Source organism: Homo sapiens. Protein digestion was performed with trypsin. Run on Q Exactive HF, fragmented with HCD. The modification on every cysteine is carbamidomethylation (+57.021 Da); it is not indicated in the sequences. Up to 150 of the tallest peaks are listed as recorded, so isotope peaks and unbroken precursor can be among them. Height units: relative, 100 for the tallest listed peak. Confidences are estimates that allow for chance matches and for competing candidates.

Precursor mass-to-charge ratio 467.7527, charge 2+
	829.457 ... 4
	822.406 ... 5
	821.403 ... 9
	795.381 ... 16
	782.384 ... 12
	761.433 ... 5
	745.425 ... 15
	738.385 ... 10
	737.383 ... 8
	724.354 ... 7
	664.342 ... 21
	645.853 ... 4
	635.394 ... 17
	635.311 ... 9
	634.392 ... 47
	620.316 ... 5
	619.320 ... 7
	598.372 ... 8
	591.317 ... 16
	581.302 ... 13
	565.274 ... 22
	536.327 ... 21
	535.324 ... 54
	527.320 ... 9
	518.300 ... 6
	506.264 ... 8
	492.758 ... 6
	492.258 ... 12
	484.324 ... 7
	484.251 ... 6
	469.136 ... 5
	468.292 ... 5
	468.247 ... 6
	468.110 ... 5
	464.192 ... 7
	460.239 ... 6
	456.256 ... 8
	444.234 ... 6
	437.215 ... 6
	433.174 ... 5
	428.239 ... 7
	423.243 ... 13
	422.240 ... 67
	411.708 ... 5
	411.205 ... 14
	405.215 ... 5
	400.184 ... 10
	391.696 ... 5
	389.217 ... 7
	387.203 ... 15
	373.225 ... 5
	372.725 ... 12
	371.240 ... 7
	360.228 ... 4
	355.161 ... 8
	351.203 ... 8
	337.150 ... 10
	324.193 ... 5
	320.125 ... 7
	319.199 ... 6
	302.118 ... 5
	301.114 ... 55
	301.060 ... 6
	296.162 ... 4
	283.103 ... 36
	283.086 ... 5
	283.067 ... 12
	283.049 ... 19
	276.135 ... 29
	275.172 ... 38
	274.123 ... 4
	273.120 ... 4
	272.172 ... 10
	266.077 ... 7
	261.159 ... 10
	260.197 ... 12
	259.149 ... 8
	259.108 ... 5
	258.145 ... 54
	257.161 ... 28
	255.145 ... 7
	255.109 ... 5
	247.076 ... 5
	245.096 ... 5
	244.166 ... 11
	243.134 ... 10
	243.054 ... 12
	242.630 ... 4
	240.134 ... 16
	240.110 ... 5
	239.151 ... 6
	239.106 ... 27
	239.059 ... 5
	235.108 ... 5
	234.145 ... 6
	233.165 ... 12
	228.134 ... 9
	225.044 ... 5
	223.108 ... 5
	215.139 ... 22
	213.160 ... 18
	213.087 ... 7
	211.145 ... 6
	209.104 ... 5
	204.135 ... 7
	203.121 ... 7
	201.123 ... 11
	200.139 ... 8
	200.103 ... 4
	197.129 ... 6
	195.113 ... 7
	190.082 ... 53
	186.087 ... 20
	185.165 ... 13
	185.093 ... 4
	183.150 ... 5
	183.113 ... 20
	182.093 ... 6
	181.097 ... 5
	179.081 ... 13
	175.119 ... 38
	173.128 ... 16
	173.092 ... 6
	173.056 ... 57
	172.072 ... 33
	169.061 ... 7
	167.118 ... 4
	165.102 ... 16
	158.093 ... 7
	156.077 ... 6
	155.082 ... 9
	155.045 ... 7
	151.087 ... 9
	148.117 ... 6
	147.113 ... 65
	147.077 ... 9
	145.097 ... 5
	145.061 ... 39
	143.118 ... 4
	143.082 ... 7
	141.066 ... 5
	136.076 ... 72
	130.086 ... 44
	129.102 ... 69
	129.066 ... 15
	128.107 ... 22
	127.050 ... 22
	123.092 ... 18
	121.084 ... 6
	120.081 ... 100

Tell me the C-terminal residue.
Lysine, written K.

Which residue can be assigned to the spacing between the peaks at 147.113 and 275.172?
The residue matching the gap of 128.059 is glutamine (Q), residue mass 128.059.

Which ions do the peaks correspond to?
y1 +K = 147.113 | y2 +Q = 275.172 | y3 +F = 422.240 | y4 +L = 535.324 | y5 +V = 634.392 | b2 +DG = 173.056 | b3 +Q = 301.114 | b4 +V = 400.184 | y1-18 = 129.102 | y1-17 = 130.086 | y2-18 = 257.161 | y2-17 = 258.145 | y3-17 = 405.215 | y4-17 = 518.300 | y6-17 = 745.425 | b2-18 = 155.045 | b3-18 = 283.103 | a2 = 145.061 | a3 = 273.120 | internal VLF = 360.228 | internal LFQ = 389.217 | immonium F = 120.081 | immonium F+i = 121.084 | y1+i = 148.117 | y2-17+i = 259.149 | b3+i = 302.118 | y3+i = 423.243 | y4+i = 536.327 | y5+i = 635.394

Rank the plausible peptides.
DGQVLFQK
Estimated probability: 0.99

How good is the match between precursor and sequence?
Error -1.2 ppm vs. calculated m/z 467.7533.

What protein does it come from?
Ras association domain-containing protein 5 (RASSF5, Q8WWW0), residues 327 to 334.

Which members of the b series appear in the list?
b2, b3 and b4.

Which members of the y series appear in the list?
y1, y2, y3, y4 and y5.